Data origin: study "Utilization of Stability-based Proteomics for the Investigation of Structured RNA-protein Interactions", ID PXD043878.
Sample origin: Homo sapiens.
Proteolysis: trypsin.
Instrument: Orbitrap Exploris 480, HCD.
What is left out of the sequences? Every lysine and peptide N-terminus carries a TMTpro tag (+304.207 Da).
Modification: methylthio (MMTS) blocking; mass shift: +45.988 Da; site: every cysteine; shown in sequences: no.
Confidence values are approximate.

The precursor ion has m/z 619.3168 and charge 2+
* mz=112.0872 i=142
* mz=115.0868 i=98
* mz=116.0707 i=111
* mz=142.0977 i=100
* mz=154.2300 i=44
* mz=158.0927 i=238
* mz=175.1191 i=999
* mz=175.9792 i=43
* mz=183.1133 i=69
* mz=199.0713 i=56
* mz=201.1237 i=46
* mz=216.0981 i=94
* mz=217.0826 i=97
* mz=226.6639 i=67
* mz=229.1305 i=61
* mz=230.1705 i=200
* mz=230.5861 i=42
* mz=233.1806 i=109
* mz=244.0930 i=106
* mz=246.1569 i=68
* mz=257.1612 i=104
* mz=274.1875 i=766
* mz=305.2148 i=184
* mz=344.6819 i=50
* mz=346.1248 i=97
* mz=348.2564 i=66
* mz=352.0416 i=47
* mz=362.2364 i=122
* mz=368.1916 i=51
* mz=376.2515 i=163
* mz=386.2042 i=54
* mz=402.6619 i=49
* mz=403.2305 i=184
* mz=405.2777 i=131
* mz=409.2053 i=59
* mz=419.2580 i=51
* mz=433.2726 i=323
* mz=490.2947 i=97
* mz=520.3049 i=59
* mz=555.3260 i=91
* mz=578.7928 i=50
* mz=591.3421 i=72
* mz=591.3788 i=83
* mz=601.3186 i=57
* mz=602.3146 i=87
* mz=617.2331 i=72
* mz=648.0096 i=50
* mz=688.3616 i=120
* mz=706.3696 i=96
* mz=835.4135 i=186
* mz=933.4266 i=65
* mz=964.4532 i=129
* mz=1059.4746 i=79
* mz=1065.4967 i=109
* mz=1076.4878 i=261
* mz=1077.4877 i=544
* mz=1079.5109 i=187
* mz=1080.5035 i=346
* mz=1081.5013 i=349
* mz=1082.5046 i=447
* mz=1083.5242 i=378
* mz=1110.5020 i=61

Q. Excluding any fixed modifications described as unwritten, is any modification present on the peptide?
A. No modification to report.

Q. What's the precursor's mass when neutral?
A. Computed: 1236.619 Da. Method: (m/z − 1.00728) × 2.

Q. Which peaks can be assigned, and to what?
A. 175.1191 y1 +R | 274.1875 y2 +V | 403.2305 y3 +E | 376.2515 b1 +A | 490.2947 b2 +N | 706.3696 b4 +ES | 835.4135 b5 +E | 964.4532 b6 +E | 158.0927 y1-NH3 | 257.1612 y2-NH3 | 386.2042 y3-NH3 | 602.3146 b3-NH3 | 688.3616 b4-H2O | 348.2564 a1 | 591.3421 a3 | 346.1248 internal ESE | 112.0872 imm. R-NH3 | 305.2148 cleaved tag

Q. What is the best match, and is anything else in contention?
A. ANESEEVR (confidence 0.99)

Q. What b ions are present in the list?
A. b1, b2, b4, b5 and b6.

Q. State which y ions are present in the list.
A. y1, y2 and y3.

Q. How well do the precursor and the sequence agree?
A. Calc. m/z 619.3208, error -6.5 ppm.

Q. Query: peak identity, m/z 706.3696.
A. It is b4 at m/z 706.3696: the first 4 residues (ANES), charge 1+.